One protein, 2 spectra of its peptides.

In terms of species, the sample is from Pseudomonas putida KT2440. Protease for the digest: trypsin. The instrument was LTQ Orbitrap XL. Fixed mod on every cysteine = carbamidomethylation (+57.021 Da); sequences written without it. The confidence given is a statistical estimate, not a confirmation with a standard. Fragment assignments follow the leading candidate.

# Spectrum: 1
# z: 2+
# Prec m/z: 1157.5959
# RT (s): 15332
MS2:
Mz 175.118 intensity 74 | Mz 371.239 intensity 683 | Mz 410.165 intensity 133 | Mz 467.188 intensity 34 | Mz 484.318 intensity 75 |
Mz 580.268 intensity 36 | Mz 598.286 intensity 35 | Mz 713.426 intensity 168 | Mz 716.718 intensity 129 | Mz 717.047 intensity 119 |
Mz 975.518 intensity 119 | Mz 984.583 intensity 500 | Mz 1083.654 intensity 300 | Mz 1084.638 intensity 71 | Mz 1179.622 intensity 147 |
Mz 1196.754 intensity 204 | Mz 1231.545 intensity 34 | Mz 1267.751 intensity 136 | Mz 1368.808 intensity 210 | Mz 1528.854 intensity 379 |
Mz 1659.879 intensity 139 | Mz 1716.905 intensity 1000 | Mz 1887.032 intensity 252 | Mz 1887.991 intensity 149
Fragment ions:
175.12  y(1)
371.24  y(3)
410.17  b(5)-H2O
467.19  b(6)-H2O
484.32  y(4)
580.27  b(7)-H2O
598.29  b(7)
713.43  y(6)
984.58  y(9)
1083.65  y(10)
1196.75  y(11)
1231.55  b(13)
1267.75  y(12)
1368.81  y(13)
1528.85  y(14)
1659.88  y(15)
1716.91  y(16)
1887.03  y(18)
Likeliest peptide: DGPSAGIGMCTALVSALTQIPVR
Conf.: high, 99%

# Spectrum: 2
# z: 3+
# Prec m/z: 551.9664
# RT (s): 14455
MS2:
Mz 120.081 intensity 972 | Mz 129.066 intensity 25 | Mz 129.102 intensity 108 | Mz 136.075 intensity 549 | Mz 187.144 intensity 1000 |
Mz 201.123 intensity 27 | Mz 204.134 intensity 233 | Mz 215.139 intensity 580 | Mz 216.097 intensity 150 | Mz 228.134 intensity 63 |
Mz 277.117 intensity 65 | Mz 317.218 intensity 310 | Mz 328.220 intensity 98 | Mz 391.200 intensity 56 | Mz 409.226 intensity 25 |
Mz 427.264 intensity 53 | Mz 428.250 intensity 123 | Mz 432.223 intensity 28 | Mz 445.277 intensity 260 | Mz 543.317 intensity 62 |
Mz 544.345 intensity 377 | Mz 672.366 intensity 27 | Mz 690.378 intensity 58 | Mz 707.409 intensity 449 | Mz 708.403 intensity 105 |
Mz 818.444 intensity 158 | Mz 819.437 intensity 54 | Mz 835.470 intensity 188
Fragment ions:
120.08  immonium F
129.10  y(1)-H2O
136.08  immonium Y
187.14  a(2)
201.12  int(LS)
204.13  y(2)
215.14  b(2)
216.10  int(SQ)
228.13  int(VQ)
277.12  int(FE)
317.22  y(3)
328.22  b(3)
391.20  int(QYV)
427.26  y(4)-H2O
428.25  y(4)-NH3
445.28  y(4)
543.32  b(5)
544.35  y(5)
672.37  b(6)-H2O
690.38  b(6)
707.41  y(6)
818.44  y(7)-NH3
835.47  y(7)
Likeliest peptide: TLLSQFEQYVQLGK
Conf.: high, 99%

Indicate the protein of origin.
Lon protease (lon-II, Q88KI8).

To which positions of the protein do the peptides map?
TLLSQFEQYVQLGK (129-142), DGPSAGIGMCTALVSALTQIPVR (671-693).

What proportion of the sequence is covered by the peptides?
5% coverage, from 37 of 798 residues.